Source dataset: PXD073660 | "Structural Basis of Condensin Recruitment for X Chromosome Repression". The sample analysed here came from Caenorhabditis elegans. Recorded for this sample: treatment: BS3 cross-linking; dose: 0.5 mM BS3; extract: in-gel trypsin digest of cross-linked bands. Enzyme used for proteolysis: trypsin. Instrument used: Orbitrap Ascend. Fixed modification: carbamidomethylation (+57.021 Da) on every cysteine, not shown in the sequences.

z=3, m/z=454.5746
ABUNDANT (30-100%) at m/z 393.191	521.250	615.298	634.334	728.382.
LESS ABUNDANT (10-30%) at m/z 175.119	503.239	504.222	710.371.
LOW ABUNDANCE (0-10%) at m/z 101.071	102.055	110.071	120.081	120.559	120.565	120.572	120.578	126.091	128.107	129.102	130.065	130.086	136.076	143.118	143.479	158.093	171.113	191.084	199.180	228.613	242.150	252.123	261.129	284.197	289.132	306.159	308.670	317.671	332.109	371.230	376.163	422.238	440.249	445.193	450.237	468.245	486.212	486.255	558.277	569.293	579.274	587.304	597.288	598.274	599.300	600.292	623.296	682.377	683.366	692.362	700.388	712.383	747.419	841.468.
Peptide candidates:
- (ac)-KLSDELLQSMR (90%)
Molecular formula: C57H100N16O20S | Monoisotopic mass: 1360.7021 Da | Intensity explained: 84% | Backbone bonds with an ion: 10 of 10 | Source protein: Chromosome condensation protein dpy-27 (dpy-27, P48996) | Protein positions: 493-503 | Precursor neutral mass: 1360.702 Da
Fragment ions: Imm-Q 101.07 | Imm-E 102.06 | a(1) 143.12 | y(1)-NH3 158.09 | b(1) 171.11 | y(1) 175.12 | internal-LQ 242.15 | y(4)-H2O(2+) 252.12 | y(4)(2+) 261.13 | b(2) 284.20 | y(2)-NH3 289.13 | y(2) 306.16 | y(5)(2+) 317.67 | internal-SDE 332.11 | b(3) 371.23 | y(3)-NH3 376.16 | y(3) 393.19 | internal-LSDE 445.19 | b(4)-H2O 468.25 | b(4) 486.26 | y(4)-H2O 503.24 | y(4)-NH3 504.22 | y(4) 521.25 | y(10)-H2O(2+) 587.30 | b(5)-H2O 597.29 | b(5)-NH3 598.27 | b(5) 615.30 | y(5) 634.33 | a(6) 700.39 | b(6)-H2O 710.37 | b(6) 728.38 | y(6) 747.42 | b(7) 841.47